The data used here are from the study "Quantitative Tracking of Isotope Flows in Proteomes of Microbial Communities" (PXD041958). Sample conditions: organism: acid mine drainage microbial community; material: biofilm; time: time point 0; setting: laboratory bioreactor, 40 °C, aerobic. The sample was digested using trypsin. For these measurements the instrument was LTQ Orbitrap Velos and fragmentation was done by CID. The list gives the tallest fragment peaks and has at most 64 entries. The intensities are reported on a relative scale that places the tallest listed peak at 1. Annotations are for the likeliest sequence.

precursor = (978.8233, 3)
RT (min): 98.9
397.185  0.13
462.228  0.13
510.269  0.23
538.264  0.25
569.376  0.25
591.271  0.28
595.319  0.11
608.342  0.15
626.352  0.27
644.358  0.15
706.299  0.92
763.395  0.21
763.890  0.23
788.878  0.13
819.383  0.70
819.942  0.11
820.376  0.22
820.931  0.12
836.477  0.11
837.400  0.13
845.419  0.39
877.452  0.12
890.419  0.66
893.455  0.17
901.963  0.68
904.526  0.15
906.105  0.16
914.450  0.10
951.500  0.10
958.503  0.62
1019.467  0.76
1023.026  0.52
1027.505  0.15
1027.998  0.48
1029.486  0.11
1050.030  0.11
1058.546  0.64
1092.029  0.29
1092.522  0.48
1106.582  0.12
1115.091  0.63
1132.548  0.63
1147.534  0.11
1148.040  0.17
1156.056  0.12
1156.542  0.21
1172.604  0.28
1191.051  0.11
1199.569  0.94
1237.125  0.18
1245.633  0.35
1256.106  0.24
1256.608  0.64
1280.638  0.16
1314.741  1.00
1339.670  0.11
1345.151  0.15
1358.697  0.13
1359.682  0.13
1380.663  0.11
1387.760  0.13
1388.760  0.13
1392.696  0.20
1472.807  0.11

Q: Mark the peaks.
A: {"462.228": "y4", "591.271": "y5", "706.299": "y6", "788.878": "b13++", "819.383": "y7", "845.419": "b14++", "890.419": "y8", "893.455": "b15-NH3++", "901.963": "b15++", "958.503": "b16++", "1019.467": "y9", "1023.026": "b17++", "1050.030": "b18-NH3++", "1058.546": "b18++", "1106.582": "b19-NH3++", "1115.091": "b19++", "1132.548": "y10", "1172.604": "b20++", "1237.125": "b21++", "1245.633": "y11", "1280.638": "b22++", "1345.151": "b23++", "1380.663": "b24++"}

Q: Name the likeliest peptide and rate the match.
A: AWADNKIDRNTYQILLEALDESEAR [almost certain, 99%]

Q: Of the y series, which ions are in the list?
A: y4, y5, y6, y7, y8, y9, y10 and y11.

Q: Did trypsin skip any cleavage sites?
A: 2: after K6 and R9.

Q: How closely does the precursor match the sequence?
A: The m/z calculates to 978.8246, so the error is -1.3 ppm.

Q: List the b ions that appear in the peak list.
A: b13, b14, b15, b16, b17, b18, b19, b20, b21, b22, b23 and b24.